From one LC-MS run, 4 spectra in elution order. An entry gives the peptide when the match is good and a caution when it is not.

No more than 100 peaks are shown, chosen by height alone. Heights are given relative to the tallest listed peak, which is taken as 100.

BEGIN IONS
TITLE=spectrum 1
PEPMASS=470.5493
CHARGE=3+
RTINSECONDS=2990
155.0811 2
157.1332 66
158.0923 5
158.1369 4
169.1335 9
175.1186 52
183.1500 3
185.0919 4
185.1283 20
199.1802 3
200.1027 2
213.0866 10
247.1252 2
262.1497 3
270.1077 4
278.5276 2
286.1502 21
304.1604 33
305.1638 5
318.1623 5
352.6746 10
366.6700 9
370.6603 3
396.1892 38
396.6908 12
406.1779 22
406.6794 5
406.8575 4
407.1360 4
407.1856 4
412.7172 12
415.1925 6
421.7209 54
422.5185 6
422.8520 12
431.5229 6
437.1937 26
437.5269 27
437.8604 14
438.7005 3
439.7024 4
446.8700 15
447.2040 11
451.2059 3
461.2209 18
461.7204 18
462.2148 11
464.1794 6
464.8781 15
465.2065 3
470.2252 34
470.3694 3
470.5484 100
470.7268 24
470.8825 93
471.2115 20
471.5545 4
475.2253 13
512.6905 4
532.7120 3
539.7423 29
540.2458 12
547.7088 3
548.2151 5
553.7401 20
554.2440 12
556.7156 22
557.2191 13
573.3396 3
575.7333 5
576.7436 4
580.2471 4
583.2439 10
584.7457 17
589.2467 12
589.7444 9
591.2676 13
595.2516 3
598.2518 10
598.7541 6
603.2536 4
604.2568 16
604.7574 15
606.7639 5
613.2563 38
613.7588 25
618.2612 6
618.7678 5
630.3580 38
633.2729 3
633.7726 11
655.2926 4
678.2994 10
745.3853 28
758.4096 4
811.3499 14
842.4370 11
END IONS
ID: no peptide assigned

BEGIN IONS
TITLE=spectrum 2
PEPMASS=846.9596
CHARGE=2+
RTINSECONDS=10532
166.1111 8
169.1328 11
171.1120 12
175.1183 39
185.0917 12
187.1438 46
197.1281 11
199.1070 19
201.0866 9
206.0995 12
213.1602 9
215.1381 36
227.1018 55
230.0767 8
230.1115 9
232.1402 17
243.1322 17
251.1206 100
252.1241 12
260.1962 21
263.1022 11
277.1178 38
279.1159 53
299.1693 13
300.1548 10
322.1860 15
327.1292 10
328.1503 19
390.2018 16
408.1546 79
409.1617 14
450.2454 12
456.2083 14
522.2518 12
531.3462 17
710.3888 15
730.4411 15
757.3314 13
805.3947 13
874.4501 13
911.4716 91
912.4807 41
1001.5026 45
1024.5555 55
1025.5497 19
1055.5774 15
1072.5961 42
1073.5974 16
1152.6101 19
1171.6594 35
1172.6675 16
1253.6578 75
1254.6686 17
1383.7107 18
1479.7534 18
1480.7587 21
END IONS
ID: MFELVDNIAQTAVIK at M+1, probability 99%
Modified residues: none; Order not fixed by the main ion series: M1-F2, D6-I8, A9-Q10, T11-V13, I14-K15
Ions assigned:
260.1962: y2
531.3462: y5
730.4411: y7
1072.5961: y10
1171.6594: y11
279.1159: b2
408.1546: b3
1055.5774: y10-NH3
251.1206: a2
299.1693: internal-NIA
390.2018: internal-FEL
252.1241: a2 13C
409.1617: b3 13C
1073.5974: y10 13C
1172.6675: y11 13C

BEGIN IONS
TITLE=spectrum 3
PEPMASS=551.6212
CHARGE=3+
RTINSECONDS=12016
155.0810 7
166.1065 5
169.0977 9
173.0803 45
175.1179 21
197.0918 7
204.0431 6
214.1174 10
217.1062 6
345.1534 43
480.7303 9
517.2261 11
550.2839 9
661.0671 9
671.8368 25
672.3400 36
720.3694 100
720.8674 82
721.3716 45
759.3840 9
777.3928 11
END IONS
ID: VNPGSLILSAEMMLR and a sodium ion in place of a proton (+21.982 Da), position not fixed by the fragments, probability 40%
Ions assigned:
175.1179: y1
671.8368: y12++
720.3694: y13++
777.3928: y14++
214.1174: b2
197.0918: b2-NH3
155.0810: internal-PG
672.3400: y12++ 13C
720.8674: y13++ 13C
721.3716: y13++ 13C2

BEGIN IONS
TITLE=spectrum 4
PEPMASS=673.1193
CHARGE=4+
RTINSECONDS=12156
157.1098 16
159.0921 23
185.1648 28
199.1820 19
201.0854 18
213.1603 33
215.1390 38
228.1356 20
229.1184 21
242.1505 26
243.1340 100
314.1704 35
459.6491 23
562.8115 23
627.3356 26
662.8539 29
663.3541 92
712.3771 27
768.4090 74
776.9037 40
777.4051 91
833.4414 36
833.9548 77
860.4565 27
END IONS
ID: IEALELQNLLEVAEATAIAAEH(+57.02)RK, probability 35%
Ions assigned:
768.4090: y6
562.8115: y10++
627.3356: y11++
662.8539: y12++
712.3771: y13++
776.9037: y14++
833.4414: y15++
243.1340: b2
314.1704: b3
215.1390: a2
201.0854: internal-EA
228.1356: internal-NL
229.1184: internal-EV
242.1505: internal-LQ

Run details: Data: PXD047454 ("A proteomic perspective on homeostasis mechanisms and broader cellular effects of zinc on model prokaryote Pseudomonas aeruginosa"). Species sampled: Pseudomonas aeruginosa PAO1. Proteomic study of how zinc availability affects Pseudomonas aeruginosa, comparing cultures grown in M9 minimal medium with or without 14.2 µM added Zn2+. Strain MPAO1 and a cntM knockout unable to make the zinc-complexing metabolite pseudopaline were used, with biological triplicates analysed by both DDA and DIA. Recorded for this sample: material: cells; medium: M9 minimal medium; time: 16 h (mid-log phase). Proteins were cut into peptides with trypsin. Instrument | Q Exactive.